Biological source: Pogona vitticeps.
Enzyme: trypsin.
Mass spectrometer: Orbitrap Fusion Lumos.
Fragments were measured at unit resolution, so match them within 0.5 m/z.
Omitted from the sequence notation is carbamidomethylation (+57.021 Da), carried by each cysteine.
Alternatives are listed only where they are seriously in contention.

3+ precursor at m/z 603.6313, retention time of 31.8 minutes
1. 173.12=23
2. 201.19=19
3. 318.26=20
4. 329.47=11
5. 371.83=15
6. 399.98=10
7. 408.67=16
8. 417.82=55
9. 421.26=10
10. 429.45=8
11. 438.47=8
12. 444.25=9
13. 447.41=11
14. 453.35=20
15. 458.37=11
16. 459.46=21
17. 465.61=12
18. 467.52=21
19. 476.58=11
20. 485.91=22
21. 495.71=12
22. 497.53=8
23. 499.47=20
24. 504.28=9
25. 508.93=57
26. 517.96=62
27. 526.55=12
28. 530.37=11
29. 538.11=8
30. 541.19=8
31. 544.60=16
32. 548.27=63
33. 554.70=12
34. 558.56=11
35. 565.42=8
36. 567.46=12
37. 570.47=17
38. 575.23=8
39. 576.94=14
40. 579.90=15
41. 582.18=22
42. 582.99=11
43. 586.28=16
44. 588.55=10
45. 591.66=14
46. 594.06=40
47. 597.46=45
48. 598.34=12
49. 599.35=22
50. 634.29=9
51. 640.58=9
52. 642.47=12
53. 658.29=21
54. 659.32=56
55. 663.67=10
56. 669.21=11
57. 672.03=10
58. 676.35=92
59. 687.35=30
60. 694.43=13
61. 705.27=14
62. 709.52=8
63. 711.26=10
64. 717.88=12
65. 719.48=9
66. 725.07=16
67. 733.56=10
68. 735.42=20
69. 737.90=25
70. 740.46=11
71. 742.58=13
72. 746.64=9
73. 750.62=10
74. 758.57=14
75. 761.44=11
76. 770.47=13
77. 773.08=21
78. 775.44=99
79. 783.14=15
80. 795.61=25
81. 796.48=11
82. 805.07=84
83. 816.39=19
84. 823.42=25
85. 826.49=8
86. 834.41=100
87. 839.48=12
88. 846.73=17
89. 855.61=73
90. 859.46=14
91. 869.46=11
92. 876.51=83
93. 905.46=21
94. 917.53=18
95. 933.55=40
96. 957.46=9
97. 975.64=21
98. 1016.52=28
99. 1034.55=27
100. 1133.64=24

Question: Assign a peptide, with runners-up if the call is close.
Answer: VTSREGGM[Oxidation]VTVQTENGK (confident, 99%)

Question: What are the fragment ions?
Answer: 834.41: b8+, 775.44: y7+, 676.35: y6+, 805.07: y15++, 876.51: y8+, 855.61: y16++, 548.27: y5+, 517.96: b10++, 508.93: b10-H2O++, 659.32: y6-NH3+ or a7+, 417.82: b8++, 933.55: b9+, 687.35: b7+, 1016.52: b10-H2O+, 1034.55: b10+, 1133.64: b11+, 975.64: y9+, 467.52: b9++, 318.26: y3+, 201.19: b2+, 816.39: b8-H2O+, 567.46: b11++, 447.41: y4+, 761.44: y14++, 746.64: b14++, 444.25: b4+

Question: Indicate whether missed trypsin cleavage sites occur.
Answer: The count is 1, after R4.